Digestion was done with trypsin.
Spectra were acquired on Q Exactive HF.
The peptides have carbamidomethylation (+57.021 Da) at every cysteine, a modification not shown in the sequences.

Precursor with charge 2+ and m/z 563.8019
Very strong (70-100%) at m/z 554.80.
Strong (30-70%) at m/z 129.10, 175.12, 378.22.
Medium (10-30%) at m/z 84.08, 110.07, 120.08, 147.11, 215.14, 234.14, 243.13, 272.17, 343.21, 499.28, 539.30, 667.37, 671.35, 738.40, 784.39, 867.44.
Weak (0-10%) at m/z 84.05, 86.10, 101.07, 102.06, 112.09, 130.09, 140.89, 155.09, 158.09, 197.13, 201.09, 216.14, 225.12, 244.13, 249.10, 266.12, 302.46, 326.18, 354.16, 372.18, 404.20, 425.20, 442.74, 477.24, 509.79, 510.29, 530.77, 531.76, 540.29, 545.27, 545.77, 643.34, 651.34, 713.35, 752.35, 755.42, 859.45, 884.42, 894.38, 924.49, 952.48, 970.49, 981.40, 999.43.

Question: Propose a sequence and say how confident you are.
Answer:
* ELEAQGRPAR, 99%

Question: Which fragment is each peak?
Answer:
554.80	precursor-18^2
378.22	y7^2
175.12	y1
499.28	y9^2
343.21	y3
215.14	a2
539.30	y5-17
243.13	b2
867.44	y8-17
667.37	y6-17
738.40	y7-17
784.39	b7
354.16	b3-18
102.06	a1
225.12	b2-18
86.10	L/I immonium
952.48	b9
101.07	Q immonium
326.18	y3-17
372.18	b3
112.09	R-17 immonium
425.20	b4-18
84.05	E-18 immonium
442.74	y8^2
755.42	y7
924.49	a9
201.09	internal EA
158.09	y1-17

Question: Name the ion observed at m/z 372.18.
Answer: At m/z 372.18 the ion is b3, which denotes the first 3 residues (ELE), charge 1+.

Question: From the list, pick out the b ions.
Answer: b2, b3, b7 and b9.

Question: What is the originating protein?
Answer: Titin (A0A7M7QQV0), residues 2193 to 2202; the same sequence is also encoded elsewhere (other genes: 8).

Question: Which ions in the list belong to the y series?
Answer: y1, y3, y7, y8 and y9.